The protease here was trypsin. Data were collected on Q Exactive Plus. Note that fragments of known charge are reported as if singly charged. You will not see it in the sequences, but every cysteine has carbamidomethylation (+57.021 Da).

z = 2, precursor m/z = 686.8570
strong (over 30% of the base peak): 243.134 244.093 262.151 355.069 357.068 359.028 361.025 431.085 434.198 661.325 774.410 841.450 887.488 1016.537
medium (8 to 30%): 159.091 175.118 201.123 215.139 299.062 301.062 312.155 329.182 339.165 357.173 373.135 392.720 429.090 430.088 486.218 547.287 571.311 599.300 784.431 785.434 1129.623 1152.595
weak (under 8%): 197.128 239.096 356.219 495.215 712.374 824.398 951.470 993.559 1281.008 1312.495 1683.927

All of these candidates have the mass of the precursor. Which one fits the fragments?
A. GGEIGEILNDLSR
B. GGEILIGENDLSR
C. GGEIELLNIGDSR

C, namely GGEIELLNIGDSR. Count the b and y ions that match: 6 for A, 6 for B and 14 for C.

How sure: 99%
Identified fragments: 175.118 -> y1+, 262.151 -> y2+, 434.198 -> y4+, 547.287 -> y5+, 661.325 -> y6+, 774.410 -> y7+, 887.488 -> y8+, 1016.537 -> y9+, 1129.623 -> y10+, 244.093 -> b3+, 357.173 -> b4+, 486.218 -> b5+, 599.300 -> b6+, 712.374 -> b7+, 339.165 -> b4-H2O+, 329.182 -> a4+, 571.311 -> a6+, 215.139 -> internal EI-CO, 243.134 -> internal EI, 356.219 -> internal IEL